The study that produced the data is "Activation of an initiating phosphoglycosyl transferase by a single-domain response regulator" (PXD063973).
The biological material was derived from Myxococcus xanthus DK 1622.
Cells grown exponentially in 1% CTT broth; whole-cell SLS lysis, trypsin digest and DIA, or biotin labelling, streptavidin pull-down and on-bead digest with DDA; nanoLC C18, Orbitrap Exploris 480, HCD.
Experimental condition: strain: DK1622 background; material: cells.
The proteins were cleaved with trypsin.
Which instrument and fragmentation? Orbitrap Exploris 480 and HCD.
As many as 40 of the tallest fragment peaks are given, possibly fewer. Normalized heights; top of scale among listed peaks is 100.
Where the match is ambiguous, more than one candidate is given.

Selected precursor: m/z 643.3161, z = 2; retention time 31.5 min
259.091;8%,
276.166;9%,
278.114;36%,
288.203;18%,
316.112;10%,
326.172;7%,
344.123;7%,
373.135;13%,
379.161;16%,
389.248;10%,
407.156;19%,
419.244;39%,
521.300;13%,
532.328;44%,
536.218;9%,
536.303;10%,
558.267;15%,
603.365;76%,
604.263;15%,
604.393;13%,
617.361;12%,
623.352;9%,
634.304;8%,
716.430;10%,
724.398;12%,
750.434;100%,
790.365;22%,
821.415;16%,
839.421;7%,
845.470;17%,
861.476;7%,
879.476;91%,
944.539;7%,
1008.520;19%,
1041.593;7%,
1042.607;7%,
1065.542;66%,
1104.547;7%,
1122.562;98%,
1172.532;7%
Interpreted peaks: y6 at 750.434, y10 at 1122.562, y7 at 879.476, y5 at 603.365, y9 at 1065.542, y4 at 532.328, y3 at 419.244, b3 at 278.114, y8 at 1008.520, b4 at 407.156, y2 at 288.203, a4 at 379.161, int GGEE at 373.135, int GEE at 316.112, int EE at 259.091, y10-H2O at 1104.547
Ranking:
- YGGEEFALMLR - 99%
PTMs: none; Elemental formula: C58H88N14O17S; Monoisotopic mass: 1284.6173 Da; Error: +0.3 ppm; Share of listed intensity explained: 72%; Backbone bonds with an ion: 9 of 10; Order not shown by the fragments: L10-R11